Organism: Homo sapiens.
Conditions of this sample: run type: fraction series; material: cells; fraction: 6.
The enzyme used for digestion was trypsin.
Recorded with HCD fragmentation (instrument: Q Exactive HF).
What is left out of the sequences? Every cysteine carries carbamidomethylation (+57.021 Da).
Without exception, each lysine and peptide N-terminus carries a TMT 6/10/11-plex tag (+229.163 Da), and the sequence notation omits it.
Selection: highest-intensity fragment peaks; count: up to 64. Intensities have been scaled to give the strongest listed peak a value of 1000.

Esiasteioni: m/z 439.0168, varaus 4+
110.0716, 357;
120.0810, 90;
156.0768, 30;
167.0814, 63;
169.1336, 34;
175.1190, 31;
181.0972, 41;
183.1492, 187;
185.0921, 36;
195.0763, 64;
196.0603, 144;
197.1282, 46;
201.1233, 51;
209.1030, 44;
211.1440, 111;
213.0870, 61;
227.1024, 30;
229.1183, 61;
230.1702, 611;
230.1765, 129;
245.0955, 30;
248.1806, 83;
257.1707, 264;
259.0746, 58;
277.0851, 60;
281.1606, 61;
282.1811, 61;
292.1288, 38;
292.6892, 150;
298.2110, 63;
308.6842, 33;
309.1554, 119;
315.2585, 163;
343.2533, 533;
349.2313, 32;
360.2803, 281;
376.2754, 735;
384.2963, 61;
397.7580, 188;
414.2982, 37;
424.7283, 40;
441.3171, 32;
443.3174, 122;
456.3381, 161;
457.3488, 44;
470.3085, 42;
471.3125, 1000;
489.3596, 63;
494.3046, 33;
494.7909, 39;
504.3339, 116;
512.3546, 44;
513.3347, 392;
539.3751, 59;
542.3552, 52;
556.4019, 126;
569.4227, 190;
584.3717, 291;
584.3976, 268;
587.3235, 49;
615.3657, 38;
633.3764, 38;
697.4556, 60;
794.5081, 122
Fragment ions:
376.2754 y1 +K
513.3347 y2 +H
257.1707 y2 2+
584.3717 y3 +A
292.6892 y3 2+
697.4556 y4 +L
349.2313 y4 2+
794.5081 y5 +P
397.7580 y5 2+
343.2533 b1 +L
471.3125 b2 +Q
584.3976 b3 +I
315.2585 a1
443.3174 a2
556.4019 a3
183.1492 int PL-CO
201.1233 int VE-CO
209.1030 int AH
211.1440 int PL
229.1183 int VE
245.0955 int M(ox)P
259.0746 int EM(ox)-H2O
277.0851 int EM(ox)
282.1811 int PLA
110.0716 Imm-H
230.1702 whole tag
Candidate sequences:
1. LQIVEM(ox)PLAHK (confidence 99%)
Molecular formula: C74[13C]8H139N17[15N]2O20S
Monoisotopic mass: 1752.0374 Da
Explained intensity: 70%
Protein: Serpin H1 (SERPINH1, P50454)
Observed mass: 1752.038 Da